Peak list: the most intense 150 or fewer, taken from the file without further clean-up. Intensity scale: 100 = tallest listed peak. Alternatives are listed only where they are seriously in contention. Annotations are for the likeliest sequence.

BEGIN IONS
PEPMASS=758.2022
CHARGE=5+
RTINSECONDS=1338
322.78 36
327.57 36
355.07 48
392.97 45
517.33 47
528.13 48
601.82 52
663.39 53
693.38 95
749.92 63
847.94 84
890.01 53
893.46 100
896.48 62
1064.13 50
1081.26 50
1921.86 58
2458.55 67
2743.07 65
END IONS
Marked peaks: y5 = 663.39; b12^2 = 693.38; b13^2 = 749.92; b16-NH3^2 = 890.01; y7 = 893.46
Peptide matches:
1) RLRPSSFEDIIAIIALGRPGPMESGMVDDFVNRK | uncertain, 60%

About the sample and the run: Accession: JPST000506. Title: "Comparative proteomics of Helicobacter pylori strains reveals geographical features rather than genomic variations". Proteolytic enzyme: trypsin.